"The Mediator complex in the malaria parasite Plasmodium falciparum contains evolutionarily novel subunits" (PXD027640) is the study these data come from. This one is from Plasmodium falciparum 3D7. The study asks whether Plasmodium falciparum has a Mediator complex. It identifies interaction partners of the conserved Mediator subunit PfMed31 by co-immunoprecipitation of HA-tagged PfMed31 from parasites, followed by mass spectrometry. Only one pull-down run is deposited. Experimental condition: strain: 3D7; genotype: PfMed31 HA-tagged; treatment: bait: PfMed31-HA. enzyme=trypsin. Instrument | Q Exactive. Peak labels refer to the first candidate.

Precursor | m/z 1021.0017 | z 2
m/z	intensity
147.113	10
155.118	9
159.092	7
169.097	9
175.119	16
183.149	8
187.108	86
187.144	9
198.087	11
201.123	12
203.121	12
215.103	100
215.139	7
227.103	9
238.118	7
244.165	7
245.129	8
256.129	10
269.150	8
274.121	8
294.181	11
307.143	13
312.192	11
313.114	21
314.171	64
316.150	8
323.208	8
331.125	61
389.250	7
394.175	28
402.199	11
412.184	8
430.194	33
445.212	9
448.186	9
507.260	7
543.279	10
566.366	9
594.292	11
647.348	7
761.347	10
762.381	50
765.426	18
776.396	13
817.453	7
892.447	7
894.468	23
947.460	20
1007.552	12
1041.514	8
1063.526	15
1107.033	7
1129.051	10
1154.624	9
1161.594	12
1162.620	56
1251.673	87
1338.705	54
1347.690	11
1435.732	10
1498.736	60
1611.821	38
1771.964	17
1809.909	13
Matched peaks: 1251.673 -> y10 | 331.125 -> b3 | 1498.736 -> y12 | 1338.705 -> y11 | 1611.821 -> y13 | 430.194 -> b4 | 894.468 -> y7 | 313.114 -> b3-H2O | 765.426 -> y6 | 175.119 -> y1 | 1007.552 -> y8 | 198.087 -> b2-H2O | 402.199 -> a4 | 543.279 -> b5 | 1154.624 -> y9 | 316.150 -> internal-TDV | 412.184 -> b4-H2O | 647.348 -> y5-NH3 | 389.250 -> y3
Matches:
* NTDVLC[+57.0215]SPFIETQFTLR | 99%
Formula: C90H141N23O29S
Monoisotopic mass: 2039.9986 Da
Share of listed intensity explained: 39%
Source protein: Mediator of RNA polymerase II transcription subunit 14 (PF3D7_0709300, Q8IBZ6)
Protein positions: 2458-2474
Protein's organism: Plasmodium falciparum
Observed mass: 2039.989 Da
Residues whose order the peaks leave open: N1-D3, T12-F14, T15-L16